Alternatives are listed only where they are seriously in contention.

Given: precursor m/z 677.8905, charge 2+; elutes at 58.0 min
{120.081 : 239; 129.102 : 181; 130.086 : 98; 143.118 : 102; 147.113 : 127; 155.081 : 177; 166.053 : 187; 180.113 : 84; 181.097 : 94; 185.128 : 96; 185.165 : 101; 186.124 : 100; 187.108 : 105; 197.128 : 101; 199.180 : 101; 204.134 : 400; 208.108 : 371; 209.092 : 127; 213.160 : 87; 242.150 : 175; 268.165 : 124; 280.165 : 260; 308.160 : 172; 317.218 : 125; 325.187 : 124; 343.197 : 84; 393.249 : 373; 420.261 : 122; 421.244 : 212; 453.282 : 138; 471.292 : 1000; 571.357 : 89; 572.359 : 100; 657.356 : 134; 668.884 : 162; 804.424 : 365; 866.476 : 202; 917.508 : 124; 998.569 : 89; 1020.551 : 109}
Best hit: QPVLIFGEPGLGK (very high)
Theoretical neutral mass: 1353.7656 Da
Precursor error: +0.6 ppm
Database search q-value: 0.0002
Protein: Nitrogen assimilation regulatory protein (Synpcc7942_1527, Q31N12)
Species: Synechococcus elongatus
Residues whose order the peaks leave open: Q1-V3, G7-E8, P9-G10
Matched peaks: y5+ at 471.292, y2+ at 204.134, b2-H2O+ at 208.108, y8+ at 804.424, immonium F at 120.081, b4-NH3+ at 421.244, b8-H2O+ at 866.476, y1-H2O+ at 129.102, int(PG) at 155.081, b3-NH3+ at 308.160, precursor-H2O++ at 668.884, y7+ at 657.356, y1+ at 147.113, b2-NH3+ at 209.092, y3+ at 317.218, int(PGL) at 268.165, b3+ at 325.187, y9+ at 917.508, b4-H2O+ at 420.261, b10-H2O+ at 1020.551, y2-NH3+ at 187.108, int(PV) at 197.128, int(VL-CO) at 185.165, y2-H2O+ at 186.124, y1-NH3+ at 130.086, int(VL) at 213.160

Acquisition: Species sampled: Synechococcus elongatus PCC 7942 = FACHB-805. Proteins were digested with trypsin. The mass spectrometer used for acquisition was Q Exactive.